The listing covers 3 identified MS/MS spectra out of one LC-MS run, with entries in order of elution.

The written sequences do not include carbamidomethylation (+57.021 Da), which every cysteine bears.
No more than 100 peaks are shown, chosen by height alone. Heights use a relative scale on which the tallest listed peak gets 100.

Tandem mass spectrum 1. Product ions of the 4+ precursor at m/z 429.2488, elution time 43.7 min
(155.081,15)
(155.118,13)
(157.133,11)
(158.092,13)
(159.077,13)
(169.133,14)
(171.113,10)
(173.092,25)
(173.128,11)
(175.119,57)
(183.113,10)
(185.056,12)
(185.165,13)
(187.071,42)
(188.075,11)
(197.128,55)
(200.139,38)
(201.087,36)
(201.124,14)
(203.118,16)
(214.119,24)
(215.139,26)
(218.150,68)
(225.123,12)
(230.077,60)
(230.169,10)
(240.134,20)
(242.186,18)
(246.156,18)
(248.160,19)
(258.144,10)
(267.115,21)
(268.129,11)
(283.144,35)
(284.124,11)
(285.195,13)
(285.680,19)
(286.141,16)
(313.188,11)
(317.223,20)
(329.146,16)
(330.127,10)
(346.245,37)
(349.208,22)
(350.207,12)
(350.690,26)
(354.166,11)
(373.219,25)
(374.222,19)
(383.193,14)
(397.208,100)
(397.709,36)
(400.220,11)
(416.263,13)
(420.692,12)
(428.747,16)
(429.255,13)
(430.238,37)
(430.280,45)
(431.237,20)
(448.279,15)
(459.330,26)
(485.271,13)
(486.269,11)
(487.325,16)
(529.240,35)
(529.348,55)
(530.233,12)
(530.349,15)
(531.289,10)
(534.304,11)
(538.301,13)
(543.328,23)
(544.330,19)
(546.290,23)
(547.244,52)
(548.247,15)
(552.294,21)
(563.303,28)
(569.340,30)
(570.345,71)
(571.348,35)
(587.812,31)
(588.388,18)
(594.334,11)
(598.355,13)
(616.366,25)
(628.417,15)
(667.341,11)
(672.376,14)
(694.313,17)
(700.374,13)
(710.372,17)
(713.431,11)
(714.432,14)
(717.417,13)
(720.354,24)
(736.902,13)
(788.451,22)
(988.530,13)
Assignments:
218.150,y2
183.113,y3(2+)
720.354,y7
171.113,b2
598.355,b12(2+)
200.139,y2-H2O
201.124,y2-NH3
242.186,a3
Likeliest peptide: VAVNVAAKQLSNPGFAK - high, 90%
Molecular formula: C77H128N22O22 | Mass error: +5.1 ppm
Probable second peptide in the scan: DNVVIAAR (2+, m/z 429.25): y1 175.119, b2 230.077, y2 246.156, b3 329.146, y4 430.280, y5 529.348, y6 628.417

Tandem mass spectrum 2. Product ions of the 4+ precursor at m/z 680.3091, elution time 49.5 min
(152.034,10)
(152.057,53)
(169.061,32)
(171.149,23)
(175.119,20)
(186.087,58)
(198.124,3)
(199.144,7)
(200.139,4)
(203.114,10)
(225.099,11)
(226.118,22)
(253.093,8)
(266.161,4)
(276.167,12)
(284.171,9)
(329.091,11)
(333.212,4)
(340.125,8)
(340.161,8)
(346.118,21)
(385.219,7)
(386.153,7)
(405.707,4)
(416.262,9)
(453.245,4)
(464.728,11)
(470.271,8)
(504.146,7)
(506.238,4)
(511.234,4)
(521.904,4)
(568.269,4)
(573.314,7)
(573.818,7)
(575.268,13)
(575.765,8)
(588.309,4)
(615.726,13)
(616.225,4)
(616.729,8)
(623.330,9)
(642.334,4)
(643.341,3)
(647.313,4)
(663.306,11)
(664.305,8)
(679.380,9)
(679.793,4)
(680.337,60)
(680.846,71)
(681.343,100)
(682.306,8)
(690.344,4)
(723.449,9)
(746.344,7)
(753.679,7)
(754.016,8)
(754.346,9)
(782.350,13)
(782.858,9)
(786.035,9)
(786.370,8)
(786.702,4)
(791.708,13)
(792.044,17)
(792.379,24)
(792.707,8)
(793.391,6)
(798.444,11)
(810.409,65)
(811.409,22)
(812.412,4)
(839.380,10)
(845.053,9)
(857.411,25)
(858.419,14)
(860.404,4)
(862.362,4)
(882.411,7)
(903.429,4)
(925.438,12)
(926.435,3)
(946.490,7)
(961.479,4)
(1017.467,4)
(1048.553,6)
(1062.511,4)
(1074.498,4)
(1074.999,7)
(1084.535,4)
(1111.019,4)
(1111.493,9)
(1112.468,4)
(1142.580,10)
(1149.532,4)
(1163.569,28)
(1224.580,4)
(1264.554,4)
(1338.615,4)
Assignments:
284.171,y2
385.219,y3
810.409,y7
405.707,y7(2+)
925.438,y8
1149.532,y10
575.268,y10(2+)
1264.554,y11
746.344,y13(2+)
903.429,y16(2+)
1017.467,y18(2+)
1074.498,y19(2+)
791.708,y21(3+)
845.053,y22(3+)
186.087,b2
346.118,b3
266.161,y2-H2O
169.061,b2-NH3
329.091,b3-NH3
340.125,internal DSH
340.161,internal PQN
453.245,internal PQNL
568.269,internal PQNLD
664.305,internal PAEQTH
575.765,y10(2+) M+1
792.044,y21(3+) M+1
792.379,y21(3+) M+2
792.707,y21(3+) M+3
811.409,y7 M+1
812.412,y7 M+2
926.435,y8 M+1
1074.999,y19(2+) M+1
Likeliest peptide: GQCPQNLDDAKNIDSHDPAEQTHK - very high, 99%
Molecular formula: C110H172N36O43S | Mass error: -1.0 ppm

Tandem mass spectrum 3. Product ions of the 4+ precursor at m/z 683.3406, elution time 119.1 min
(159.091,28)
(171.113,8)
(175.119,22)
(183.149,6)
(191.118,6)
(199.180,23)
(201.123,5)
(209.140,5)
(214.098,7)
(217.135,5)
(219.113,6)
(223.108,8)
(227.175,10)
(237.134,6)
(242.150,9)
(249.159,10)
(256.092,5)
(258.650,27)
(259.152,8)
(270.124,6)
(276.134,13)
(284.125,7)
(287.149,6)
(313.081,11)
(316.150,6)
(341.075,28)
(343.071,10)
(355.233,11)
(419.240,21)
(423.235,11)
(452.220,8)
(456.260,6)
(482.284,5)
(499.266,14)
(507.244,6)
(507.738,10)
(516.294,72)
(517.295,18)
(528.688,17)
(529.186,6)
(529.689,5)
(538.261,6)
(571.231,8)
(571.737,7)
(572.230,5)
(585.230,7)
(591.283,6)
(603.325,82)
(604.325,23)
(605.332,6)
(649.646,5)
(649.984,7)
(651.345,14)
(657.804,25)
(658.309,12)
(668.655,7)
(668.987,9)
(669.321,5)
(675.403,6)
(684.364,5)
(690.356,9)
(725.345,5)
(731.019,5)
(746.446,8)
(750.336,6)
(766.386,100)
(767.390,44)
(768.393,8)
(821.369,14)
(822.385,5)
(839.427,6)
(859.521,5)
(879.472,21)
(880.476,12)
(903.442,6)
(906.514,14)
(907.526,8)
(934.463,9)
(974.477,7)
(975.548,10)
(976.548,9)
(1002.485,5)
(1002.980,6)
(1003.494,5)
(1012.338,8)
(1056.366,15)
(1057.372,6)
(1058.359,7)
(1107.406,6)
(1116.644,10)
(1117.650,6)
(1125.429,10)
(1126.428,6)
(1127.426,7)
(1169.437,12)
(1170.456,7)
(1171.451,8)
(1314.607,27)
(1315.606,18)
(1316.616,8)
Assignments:
175.119,y1
423.235,y3
538.261,y4
651.345,y5
452.220,y7(2+)
1314.607,y11
657.804,y11(2+)
649.646,y17(3+)
1002.485,y18(2+)
668.655,y18(3+)
227.175,b2
355.233,b3
507.244,y8-H2O(2+)
507.738,y8-NH3(2+)
974.477,b17-NH3(2+)
199.180,a2
284.125,internal GPE
159.091,imm W
649.984,y17(3+) M+1
658.309,y11(2+) M+1
668.987,y18(3+) M+1
669.321,y18(3+) M+2
1002.980,y18(2+) M+1
1315.606,y11 M+1
1316.616,y11 M+2
Likeliest peptide: LLQWWGPEGLHVPADQHDLDFTR - very high, 99%
Molecular formula: C126H180N34O35 | Mass error: -0.6 ppm

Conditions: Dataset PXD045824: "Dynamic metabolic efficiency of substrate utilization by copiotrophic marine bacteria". The study covers Alteromonas macleodii and Ruegeria pomeroyi DSS-3. Sample conditions: strain: DSS-3; material: cells; medium: glucose + acetate. The proteins were cleaved with trypsin. Spectra from Orbitrap Fusion.